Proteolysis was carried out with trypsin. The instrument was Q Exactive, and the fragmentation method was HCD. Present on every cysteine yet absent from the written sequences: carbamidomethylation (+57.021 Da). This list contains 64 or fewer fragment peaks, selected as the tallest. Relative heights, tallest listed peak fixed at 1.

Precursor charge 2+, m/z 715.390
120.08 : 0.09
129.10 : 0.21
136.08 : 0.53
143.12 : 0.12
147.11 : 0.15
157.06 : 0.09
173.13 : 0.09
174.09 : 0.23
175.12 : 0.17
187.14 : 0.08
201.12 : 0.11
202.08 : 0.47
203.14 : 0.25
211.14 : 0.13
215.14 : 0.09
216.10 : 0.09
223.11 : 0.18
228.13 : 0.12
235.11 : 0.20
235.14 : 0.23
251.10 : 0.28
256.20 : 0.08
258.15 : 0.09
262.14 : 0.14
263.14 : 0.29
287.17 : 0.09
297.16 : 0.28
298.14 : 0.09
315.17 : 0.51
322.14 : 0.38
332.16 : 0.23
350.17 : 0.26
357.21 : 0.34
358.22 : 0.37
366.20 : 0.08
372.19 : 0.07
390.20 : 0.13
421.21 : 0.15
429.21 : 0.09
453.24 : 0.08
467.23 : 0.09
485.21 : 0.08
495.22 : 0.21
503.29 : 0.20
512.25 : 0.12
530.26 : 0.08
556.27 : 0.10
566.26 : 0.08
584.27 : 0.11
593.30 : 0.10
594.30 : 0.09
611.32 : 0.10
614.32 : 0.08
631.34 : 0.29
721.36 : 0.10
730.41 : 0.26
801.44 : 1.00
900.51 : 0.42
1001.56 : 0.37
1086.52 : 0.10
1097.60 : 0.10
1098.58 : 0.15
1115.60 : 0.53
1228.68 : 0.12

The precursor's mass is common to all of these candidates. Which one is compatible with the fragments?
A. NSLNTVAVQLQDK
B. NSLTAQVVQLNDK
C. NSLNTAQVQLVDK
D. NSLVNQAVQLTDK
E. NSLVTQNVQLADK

Candidate A, NSLNTVAVQLQDK.

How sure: very likely, 90%
Annotation:
y1-H2O 129.10
y1 147.11
int. SL-CO 173.13
a2 174.09
int. SL 201.12
b2 202.08
int. NT 216.10
int. LN 228.13
y2 262.14
a3 287.17
b3-H2O 297.16
b3-NH3 298.14
b3 315.17
y3-H2O 372.19
y3 390.20
b4 429.21
y4 503.29
b5-H2O 512.25
b5 530.26
b6-H2O 611.32
y5-NH3 614.32
y5 631.34
y6 730.41
y7 801.44
y8 900.51
y9 1001.56
y10-H2O 1097.60
y10-NH3 1098.58
y10 1115.60
y11 1228.68